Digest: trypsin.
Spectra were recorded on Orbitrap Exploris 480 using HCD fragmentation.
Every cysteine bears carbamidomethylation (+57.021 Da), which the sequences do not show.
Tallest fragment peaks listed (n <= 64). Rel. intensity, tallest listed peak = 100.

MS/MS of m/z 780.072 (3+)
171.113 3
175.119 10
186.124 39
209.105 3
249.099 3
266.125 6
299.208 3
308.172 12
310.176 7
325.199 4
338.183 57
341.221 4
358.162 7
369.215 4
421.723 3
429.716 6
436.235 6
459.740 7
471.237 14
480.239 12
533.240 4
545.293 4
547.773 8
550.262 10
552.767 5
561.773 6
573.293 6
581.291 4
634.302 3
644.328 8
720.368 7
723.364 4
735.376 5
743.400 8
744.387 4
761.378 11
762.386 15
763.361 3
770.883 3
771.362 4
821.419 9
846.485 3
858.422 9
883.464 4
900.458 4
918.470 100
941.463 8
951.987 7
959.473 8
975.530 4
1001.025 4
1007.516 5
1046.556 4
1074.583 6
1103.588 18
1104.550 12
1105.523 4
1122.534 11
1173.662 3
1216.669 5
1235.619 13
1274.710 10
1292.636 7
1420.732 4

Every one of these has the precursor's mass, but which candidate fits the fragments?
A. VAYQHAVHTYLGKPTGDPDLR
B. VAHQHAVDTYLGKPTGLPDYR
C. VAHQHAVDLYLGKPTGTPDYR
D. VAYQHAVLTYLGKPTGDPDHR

Choice B, VAHQHAVDTYLGKPTGLPDYR.

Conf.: 99%
Identified fragments:
y1: 175.12
y2: 338.18
y4: 550.26
y6: 720.37
y7: 821.42
y8: 918.47
y8(2+): 459.74
y9: 1046.56
y10: 1103.59
y11: 1216.67
y16(2+): 883.46
y17(2+): 951.99
b2: 171.11
b3: 308.17
b4: 436.24
b5: 573.29
b6: 644.33
b7: 743.40
b8: 858.42
b8(2+): 429.72
b9: 959.47
b9(2+): 480.24
b10: 1122.53
b10(2+): 561.77
b11: 1235.62
b12: 1292.64
b13: 1420.73
b19(2+): 1001.03
y4-NH3: 533.24
y8-H2O: 900.46
y18-NH3(2+): 1007.52
b9-H2O: 941.46
b9-H2O(2+): 471.24
b10-H2O(2+): 552.77
a5: 545.29
int GK: 186.12
int AH: 209.11
int HQ: 266.13
int LGK: 299.21
int PTGL: 369.22
int PTGLPD: 581.29